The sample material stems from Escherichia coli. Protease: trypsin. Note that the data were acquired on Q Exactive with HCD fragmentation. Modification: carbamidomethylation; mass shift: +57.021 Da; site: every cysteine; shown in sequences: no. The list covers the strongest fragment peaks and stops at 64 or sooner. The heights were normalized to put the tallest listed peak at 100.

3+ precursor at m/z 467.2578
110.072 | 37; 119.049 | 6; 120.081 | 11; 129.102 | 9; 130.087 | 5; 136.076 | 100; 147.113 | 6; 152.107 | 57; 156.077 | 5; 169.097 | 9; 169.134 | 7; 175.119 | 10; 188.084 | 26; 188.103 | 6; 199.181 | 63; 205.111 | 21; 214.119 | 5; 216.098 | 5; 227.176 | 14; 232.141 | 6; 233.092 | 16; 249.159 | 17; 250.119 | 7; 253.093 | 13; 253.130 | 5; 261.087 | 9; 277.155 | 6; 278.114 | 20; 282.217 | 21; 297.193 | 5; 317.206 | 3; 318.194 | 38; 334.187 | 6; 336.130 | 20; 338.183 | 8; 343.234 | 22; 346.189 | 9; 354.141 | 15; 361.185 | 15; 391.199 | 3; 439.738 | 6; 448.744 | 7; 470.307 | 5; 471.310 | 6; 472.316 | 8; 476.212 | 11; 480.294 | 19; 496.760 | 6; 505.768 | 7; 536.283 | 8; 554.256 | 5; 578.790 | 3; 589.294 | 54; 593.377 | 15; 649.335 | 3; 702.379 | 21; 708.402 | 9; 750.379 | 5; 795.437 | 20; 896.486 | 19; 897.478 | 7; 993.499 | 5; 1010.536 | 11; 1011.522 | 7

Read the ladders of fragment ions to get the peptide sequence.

Since the precursor at m/z 467.2578 has charge 3+, its neutral mass is 1398.752 Da.

Starting from water plus a proton (19.018), the y series reads from the C-terminus:
y1 147.113: +128.095 = K
y ion 343.234: +196.121 = tentatively P + V, order unknown
y ion 480.294: +137.060 = H
y ion 593.377: +113.083 = L/I
y ion 708.402: +115.025 = D
y ion 795.437: +87.035 = S
y ion 896.486: +101.049 = T
y ion 1010.536: +114.050 = N
End of the y ladder to MH+: 389.22 = a gap (residues unknown)

Sequence with mass gaps: [389.22]NTSDLH[196.121]K. Mass does not tell L from I, so L stands for either.

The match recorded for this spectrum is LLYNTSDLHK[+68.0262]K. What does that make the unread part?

The gap of 389.22 is LLY, calculated 389.231.
The gap of 196.121 is K[+68.0262], calculated 196.121.
The whole peptide comes to 1398.751 Da, against 1398.752 measured.

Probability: 0.90
Explained peaks: 110.072 -> imm. H; 129.102 -> y1-18; 130.087 -> y1-17; 136.076 -> imm. Y; 147.113 -> y1; 188.103 -> int(NT-28); 199.181 -> a2; 216.098 -> int(NT); 227.176 -> b2; 232.141 -> y3-17^2; 249.159 -> int(LY-28); 250.119 -> int(YN-28); 277.155 -> int(LY); 278.114 -> int(YN); 297.193 -> y4^2; 334.187 -> int(HK[+68.0262]); 343.234 -> y2; 346.189 -> y5-17^2; 391.199 -> int(LYN); 439.738 -> y7-18^2; 448.744 -> y7^2; 480.294 -> y3; 496.760 -> y8-18^2; 505.768 -> y8^2; 578.790 -> y9-17^2; 593.377 -> y4; 708.402 -> y5; 795.437 -> y6; 896.486 -> y7; 993.499 -> y8-17; 1010.536 -> y8